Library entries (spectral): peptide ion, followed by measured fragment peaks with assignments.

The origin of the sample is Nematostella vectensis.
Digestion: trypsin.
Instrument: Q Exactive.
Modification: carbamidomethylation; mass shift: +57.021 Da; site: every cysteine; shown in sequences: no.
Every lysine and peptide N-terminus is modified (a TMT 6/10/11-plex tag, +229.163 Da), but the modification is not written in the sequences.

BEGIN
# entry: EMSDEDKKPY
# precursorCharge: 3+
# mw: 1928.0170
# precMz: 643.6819
# MZ	intensity (%)	label
1771.890	100
993.646	43	y4
230.169	43	intact tag
885.949	28
936.378	22	b6
1493.763	22
1237.715	18	y6
692.310	17	b4
1650.893	17	b8
1753.872	15
359.212	15	b1
1614.762	13
176.159	12
1622.897	11	a8
1699.856	11
1765.956	10
158.136	10
836.518	9
279.133	9	y2
1570.813	7	y9
1465.768	7
1336.635	7
331.217	6	a1
746.887	6
188.159	6
1911.007	5
1293.633	5	b7
1108.672	5	y5
490.252	5	b2
1608.825	5
1439.774	4	y8
1310.660	4
821.352	4	b5
1080.587	3
636.390	3	y3
1612.768	3
1596.743	3
496.826	3
1475.744	3
1590.815	3
END
Certainty: 99%

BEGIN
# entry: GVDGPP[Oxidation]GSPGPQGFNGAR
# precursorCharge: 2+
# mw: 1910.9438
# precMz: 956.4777
# MZ	intensity (%)	label
501.285	100	b3
1411.666	82	y15
140.047	34
230.170	29	intact tag
912.459	19	b8
558.307	17	b4
1753.819	17
1000.492	17	y10
386.259	15	b2
287.191	14	b1
175.118	14	y1
358.264	13	a2
1257.592	13	y13
1354.646	13	y14
1893.933	12
307.104	11
168.065	9
1736.796	7
325.114	7
138.054	7
176.159	6
1526.687	6	y16
884.463	6	a8
204.086	6
983.469	6	y10-NH3
655.359	6	b5
266.078	5
164.046	5
376.274	5
188.159	5
894.448	5	b8-H2O
825.430	5	b7
1682.789	5
1393.652	5	y15-H2O
1144.544	4	y12
182.057	4
403.285	4
400.192	4	y4-NH3
150.055	4
429.300	4
END
Certainty: 90%